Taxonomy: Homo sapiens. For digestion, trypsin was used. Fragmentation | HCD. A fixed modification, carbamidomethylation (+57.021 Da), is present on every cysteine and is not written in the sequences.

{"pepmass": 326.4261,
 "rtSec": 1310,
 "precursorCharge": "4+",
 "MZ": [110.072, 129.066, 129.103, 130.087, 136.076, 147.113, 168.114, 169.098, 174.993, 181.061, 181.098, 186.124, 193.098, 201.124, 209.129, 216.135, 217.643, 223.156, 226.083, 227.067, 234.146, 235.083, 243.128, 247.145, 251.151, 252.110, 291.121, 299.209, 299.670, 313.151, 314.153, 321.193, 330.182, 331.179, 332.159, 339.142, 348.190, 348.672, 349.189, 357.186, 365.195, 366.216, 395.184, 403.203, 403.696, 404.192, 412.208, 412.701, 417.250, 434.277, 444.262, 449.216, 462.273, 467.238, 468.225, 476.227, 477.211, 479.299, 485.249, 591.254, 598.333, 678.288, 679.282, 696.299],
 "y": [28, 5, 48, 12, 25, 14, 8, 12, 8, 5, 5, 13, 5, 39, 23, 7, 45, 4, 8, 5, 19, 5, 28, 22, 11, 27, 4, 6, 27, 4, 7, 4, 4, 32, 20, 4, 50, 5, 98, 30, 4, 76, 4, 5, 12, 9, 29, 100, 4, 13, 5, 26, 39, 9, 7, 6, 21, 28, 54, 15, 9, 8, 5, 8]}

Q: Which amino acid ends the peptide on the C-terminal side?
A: It is lysine (K).

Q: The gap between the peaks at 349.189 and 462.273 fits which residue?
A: Gap 113.084: leucine or isoleucine (L/I), residue mass 113.084.

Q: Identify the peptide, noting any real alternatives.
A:
1. KGYIQDLHNSK	99%

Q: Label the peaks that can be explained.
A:
* 110.07 = immonium H
* 129.10 = y1-H2O
* 130.09 = y1-NH3
* 136.08 = immonium Y
* 147.11 = y1
* 168.11 = b2-H2O
* 169.10 = b2-NH3
* 186.12 = b2
* 216.14 = y2-H2O
* 223.16 = internal LH-CO
* 234.15 = y2
* 243.13 = y4++
* 251.15 = internal LH
* 252.11 = internal HN
* 299.67 = y5++
* 321.19 = a3
* 330.18 = y3-H2O
* 331.18 = b3-H2O
* 332.16 = b3-NH3
* 339.14 = internal HNS
* 348.19 = y3
* 348.67 = y6-NH3++
* 349.19 = b3
* 357.19 = y6++
* 365.20 = internal LHN
* 412.21 = y7-H2O++
* 412.70 = y7-NH3++
* 434.28 = a4
* 444.26 = b4-H2O
* 462.27 = b4
* 467.24 = y4-H2O
* 468.23 = y4-NH3
* 485.25 = y4
* 598.33 = y5

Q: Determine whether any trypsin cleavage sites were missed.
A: The missed-cleavage count is 1, with no cut after K1.